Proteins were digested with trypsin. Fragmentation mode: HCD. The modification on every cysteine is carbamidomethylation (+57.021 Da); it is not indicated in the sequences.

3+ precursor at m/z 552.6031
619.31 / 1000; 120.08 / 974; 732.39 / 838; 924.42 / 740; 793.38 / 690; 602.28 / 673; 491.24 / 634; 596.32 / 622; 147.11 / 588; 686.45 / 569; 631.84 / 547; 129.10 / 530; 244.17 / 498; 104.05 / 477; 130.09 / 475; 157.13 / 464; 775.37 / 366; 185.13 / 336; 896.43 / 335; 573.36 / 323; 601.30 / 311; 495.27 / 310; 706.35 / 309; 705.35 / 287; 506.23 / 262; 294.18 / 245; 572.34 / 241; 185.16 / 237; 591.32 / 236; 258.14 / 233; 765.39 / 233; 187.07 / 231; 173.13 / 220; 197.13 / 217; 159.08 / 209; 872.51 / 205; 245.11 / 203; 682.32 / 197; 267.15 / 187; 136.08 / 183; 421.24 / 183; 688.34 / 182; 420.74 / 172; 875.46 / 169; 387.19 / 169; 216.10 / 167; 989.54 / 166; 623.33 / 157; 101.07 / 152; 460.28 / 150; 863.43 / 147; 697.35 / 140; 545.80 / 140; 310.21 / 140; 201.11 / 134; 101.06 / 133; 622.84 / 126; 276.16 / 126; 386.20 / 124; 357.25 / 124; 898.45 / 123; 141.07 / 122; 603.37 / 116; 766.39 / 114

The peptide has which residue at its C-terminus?
Lysine [K].

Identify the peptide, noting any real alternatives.
ERYGISSMIQSQEK
P(correct): 90%

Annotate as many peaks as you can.
imm Q (101.07); imm M (104.05); y1-18 (129.10); y1-17 (130.09); imm Y (136.08); y1 (147.11); internal-QS (216.10); y2-18 (258.14); y2 (276.16); y3-18 (386.20); y3-17 (387.19); y4 (491.24); b4 (506.23); y5-18 (601.30); y5-17 (602.28); y5 (619.31); b12-17^2+ (682.32); b6-18 (688.34); b6 (706.35); y6 (732.39); a7 (765.39); b7-18 (775.37); b7 (793.38); y7 (863.43); a8 (896.43); b8 (924.42)

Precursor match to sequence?
Expected m/z 552.6068; deviation -6.6 ppm.

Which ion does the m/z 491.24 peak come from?
The identity of the m/z 491.24 peak is y4: the last 4 residues (SQEK), charge 1+.